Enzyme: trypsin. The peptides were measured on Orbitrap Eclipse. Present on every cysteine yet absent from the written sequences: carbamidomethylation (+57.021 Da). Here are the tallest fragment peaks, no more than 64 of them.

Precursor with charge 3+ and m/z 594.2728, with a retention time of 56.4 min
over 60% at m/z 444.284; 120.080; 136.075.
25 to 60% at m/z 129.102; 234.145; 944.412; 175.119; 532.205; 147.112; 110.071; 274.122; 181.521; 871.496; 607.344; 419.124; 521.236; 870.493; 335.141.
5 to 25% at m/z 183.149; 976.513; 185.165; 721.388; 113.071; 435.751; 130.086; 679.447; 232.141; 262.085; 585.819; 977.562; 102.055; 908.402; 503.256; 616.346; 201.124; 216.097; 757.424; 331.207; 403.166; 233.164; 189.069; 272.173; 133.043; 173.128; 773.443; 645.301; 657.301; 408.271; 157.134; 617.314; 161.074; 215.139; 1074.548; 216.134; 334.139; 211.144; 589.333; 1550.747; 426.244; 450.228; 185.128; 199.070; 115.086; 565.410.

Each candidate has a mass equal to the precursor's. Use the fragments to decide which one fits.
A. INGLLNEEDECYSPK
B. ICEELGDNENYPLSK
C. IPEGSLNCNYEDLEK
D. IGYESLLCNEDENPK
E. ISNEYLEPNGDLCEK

B, peptide ICEELGDNENYPLSK. b and y ions that find a matching peak: 1 for A, 9 for B, 2 for C, 1 for D and 2 for E.

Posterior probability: 99%
What each peak is: immonium E (102.055), y1-H2O (129.102), y1-NH3 (130.086), immonium C(cam) (133.043), immonium Y (136.075), y1 (147.112), y2-H2O (216.134), y2 (234.145), b2 (274.122), b3 (403.166), int(CEE) (419.124), y4 (444.284), b4 (532.205), y5-H2O (589.333), y5 (607.344), b5 (645.301), y6 (721.388)